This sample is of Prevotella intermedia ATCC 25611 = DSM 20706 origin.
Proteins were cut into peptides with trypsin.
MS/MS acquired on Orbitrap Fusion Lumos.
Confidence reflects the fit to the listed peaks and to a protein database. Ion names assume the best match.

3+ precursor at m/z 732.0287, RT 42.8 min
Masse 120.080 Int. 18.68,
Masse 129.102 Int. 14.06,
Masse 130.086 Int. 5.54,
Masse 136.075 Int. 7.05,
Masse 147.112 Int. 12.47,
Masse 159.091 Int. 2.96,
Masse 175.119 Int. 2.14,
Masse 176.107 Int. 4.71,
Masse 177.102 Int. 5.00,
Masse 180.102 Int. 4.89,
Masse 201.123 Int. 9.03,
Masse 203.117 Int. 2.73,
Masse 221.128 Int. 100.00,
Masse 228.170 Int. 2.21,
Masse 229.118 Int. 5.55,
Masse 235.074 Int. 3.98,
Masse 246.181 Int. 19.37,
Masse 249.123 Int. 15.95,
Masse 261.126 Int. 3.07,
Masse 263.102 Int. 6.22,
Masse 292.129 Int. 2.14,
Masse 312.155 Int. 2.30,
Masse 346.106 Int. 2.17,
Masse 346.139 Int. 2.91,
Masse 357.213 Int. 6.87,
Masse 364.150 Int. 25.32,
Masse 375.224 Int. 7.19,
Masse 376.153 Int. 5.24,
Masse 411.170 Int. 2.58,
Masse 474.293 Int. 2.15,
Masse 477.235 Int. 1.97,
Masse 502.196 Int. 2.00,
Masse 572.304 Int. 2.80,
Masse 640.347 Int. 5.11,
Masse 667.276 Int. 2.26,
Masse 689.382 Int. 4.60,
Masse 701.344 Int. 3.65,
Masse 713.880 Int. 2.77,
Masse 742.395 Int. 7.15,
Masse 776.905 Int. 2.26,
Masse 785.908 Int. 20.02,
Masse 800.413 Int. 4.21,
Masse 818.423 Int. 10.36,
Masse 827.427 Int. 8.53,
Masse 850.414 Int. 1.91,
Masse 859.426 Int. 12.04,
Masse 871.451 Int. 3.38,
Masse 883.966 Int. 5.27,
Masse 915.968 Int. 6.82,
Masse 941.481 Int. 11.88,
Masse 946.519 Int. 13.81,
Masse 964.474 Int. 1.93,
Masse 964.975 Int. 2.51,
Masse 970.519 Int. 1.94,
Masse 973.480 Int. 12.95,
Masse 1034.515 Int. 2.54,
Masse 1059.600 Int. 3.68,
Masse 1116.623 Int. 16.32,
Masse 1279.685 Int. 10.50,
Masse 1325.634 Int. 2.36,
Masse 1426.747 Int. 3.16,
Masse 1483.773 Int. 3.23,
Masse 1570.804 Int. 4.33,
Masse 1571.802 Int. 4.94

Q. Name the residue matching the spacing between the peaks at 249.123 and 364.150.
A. Gap 115.027: aspartate (D), residue mass 115.027.

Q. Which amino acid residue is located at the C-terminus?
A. Lysine, written K.

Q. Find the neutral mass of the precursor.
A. Neutral mass: 2193.064 Da; formula: (m/z − 1.00728) × 3.

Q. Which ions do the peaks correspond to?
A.
immonium F	120.08
y1-H2O	129.10
y1-NH3	130.09
immonium Y	136.08
y1	147.11
int(TV)	201.12
a2	221.13
y2-H2O	228.17
int(DL)	229.12
int(M[+15.9949]S)	235.07
y2	246.18
b2	249.12
int(LM[+15.9949])	261.13
int(FD)	263.10
int(SGF)	292.13
b3-H2O	346.14
y3-H2O	357.21
b3	364.15
y3	375.22
int(DLM[+15.9949])	376.15
y4	474.29
b4	477.24
y11 2+	640.35
y6	689.38
y12 2+	713.88
y13 2+	742.40
y14-H2O 2+	776.91
y14 2+	785.91
y7-H2O	800.41
y7	818.42
y15-CH4SO 2+	827.43
y15-H2O 2+	850.41
y15 2+	859.43
y16-CH4SO 2+	883.97
y16 2+	915.97
y17-CH4SO 2+	941.48
y8	946.52
y17-H2O 2+	964.47
y17-NH3 2+	964.98
y17 2+	973.48
y9	1059.60
y10	1116.62
y11	1279.69
y12	1426.75
y13	1483.77
y14	1570.80
y14 iso1	1571.80

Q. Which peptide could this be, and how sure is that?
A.
1. TFDLM[+15.9949]SGFYGIKENTVEVK | confident

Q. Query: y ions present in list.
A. y1, y2, y3, y4, y6, y7, y8, y9, y10, y11, y12, y13, y14, y15, y16 and y17.

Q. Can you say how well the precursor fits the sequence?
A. Theoretical m/z 732.0294; mass error -1.0 ppm.

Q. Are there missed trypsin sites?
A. Cleavage did not occur after K12; the total is 1.